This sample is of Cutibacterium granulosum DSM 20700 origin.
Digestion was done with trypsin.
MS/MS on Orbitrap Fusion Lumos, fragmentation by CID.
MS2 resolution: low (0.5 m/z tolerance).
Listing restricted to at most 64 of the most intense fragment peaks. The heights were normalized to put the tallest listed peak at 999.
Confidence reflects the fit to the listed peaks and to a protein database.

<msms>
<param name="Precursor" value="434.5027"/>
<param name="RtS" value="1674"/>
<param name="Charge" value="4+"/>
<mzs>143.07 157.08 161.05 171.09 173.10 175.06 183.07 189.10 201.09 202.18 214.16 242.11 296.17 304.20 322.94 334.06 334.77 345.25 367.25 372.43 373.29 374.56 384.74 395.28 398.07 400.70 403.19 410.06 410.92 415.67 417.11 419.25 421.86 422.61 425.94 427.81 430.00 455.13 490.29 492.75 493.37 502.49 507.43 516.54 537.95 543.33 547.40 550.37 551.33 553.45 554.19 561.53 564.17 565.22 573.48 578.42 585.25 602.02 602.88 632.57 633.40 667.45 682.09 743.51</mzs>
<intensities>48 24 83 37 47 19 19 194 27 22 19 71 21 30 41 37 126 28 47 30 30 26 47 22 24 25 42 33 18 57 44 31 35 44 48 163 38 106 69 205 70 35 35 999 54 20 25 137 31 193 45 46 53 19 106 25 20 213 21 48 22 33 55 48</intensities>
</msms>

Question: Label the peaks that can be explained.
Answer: [(175.06, "y(1) +R"), (304.20, "y(2) +E"), (403.19, "y(3) +V"), (490.29, "y(4) +S"), (743.51, "y(7) +PGV"), (455.13, "y(13)+++"), (516.54, "y(15)+++ +AI"), (550.37, "y(16)+++ +T"), (189.10, "b(2) +ST"), (373.29, "b(4) +AI"), (543.33, "b(6) +VA"), (161.05, "a(2)"), (492.75, "y(9)++ or y(14)+++")]

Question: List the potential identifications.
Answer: STAIVAAHLKPGVSVER
Confidence: 99%

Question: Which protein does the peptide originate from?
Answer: Peptidase, M16 (Pitrilysin) family protein (H641_03602, U1FDF8), residues 337 to 353.

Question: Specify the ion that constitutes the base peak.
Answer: m/z 516.54 is labelled y(15)+++, which refers to the last 15 residues (AIVAAHLKPGVSVER), charge 3+.

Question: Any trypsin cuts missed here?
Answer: Missed cleavages: none.